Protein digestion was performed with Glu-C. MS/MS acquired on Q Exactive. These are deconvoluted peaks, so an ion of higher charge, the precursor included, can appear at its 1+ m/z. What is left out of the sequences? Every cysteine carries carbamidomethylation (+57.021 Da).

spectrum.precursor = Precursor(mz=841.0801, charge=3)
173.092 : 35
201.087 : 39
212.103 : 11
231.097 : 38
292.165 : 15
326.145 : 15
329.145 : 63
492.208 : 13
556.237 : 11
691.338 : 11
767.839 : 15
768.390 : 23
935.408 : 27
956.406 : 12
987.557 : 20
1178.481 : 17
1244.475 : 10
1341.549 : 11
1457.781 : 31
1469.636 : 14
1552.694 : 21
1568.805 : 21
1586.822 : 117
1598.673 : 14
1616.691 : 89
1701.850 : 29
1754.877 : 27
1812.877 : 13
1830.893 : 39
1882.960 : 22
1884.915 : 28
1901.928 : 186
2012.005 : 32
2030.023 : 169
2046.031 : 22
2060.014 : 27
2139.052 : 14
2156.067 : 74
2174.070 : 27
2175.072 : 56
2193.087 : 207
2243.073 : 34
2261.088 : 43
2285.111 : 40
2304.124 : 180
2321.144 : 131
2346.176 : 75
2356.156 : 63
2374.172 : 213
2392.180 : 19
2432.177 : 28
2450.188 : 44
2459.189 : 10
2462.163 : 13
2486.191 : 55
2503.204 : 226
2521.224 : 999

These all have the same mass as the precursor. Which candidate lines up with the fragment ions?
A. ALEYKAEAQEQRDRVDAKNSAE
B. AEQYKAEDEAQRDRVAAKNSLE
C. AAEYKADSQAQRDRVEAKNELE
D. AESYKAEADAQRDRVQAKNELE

Answer: B
Series b and y, matched ions: 2 for A, 20 for B, 3 for C and 5 for D.

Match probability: 0.99
Peaks accounted for: 987.557 is y9 | 1457.781 is y13 | 1586.822 is y14 | 1701.850 is y15 | 1830.893 is y16 | 1901.928 is y17 | 2030.023 is y18 | 2193.087 is y19 | 2321.144 is y20 | 2450.188 is y21 | 201.087 is b2 | 329.145 is b3 | 492.208 is b4 | 691.338 is b6 | 935.408 is b8 | 767.839 is b13^2 | 2060.014 is b18 | 2174.070 is b19 | 2261.088 is b20 | 2374.172 is b21 | 1568.805 is y14-H2O | 1812.877 is y16-H2O | 1884.915 is y17-NH3 | 2012.005 is y18-H2O | 2175.072 is y19-H2O | 2304.124 is y20-NH3 | 2432.177 is y21-H2O | 2243.073 is b20-H2O | 2356.156 is b21-H2O | 173.092 is a2 | 2346.176 is a21 | 2521.224 is parent | 292.165 is int YK